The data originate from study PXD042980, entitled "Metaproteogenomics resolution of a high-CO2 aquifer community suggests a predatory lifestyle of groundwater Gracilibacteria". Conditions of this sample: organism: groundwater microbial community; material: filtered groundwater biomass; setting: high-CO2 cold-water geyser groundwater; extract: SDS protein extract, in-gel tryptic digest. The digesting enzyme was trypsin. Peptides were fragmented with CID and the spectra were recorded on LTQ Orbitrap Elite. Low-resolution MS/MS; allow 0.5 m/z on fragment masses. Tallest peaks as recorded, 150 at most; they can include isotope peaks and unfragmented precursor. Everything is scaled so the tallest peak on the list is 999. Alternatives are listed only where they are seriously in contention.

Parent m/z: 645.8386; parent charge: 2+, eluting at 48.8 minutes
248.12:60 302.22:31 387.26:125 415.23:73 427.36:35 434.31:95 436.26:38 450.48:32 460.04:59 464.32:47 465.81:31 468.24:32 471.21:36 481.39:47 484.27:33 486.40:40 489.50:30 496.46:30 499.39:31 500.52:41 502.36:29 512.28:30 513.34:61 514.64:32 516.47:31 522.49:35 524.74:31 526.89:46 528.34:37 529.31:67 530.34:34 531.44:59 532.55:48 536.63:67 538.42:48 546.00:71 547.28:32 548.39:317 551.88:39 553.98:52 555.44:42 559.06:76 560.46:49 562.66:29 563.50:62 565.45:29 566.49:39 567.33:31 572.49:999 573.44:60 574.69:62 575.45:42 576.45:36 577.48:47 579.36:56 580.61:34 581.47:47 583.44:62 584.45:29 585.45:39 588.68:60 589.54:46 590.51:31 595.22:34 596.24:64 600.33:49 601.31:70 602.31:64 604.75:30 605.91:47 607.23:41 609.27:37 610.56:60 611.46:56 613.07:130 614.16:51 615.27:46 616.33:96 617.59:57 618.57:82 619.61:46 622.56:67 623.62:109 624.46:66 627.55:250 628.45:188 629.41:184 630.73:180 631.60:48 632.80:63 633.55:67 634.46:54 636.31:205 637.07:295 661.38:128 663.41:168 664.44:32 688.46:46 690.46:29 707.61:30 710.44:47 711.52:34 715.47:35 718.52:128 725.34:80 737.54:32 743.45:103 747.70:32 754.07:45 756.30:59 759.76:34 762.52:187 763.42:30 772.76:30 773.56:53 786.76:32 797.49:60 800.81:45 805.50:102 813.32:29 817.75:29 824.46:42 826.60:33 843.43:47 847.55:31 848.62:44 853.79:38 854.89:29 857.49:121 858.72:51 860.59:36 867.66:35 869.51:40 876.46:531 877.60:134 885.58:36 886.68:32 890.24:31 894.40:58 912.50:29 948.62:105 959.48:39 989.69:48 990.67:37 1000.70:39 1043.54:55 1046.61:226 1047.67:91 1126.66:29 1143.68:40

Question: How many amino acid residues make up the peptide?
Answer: 12 amino acid residues.

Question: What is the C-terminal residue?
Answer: Lysine [K].

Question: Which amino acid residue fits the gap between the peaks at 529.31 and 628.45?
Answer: The observed gap, 99.14, agrees with the residue mass of valine (V), 99.07.

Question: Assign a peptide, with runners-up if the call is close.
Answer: FPGINVNDSVTK
Probability: 0.98

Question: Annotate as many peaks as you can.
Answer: b3 (302.22); a4 (387.26); b4 (415.23); y4 (434.31); b5-17 (512.28); b5 (529.31); y11^2 (572.49); b6 (628.45); precursor-18^2 (637.07); y6 (663.41); y6 13C (664.44); b7-17 (725.34); y7 (762.52); y7 13C (763.42); b8 (857.49); y8 (876.46); y8 13C (877.60); b10 (1043.54); y10 (1046.61); y10 13C (1047.67); y11 (1143.68)

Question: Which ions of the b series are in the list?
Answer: b3, b4, b5, b6, b8 and b10.

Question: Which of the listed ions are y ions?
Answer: y4, y6, y7, y8, y10 and y11.

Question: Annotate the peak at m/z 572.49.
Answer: m/z 572.49 is identified as y11^2, representing the last 11 residues (PGINVNDSVTK), charge 2+.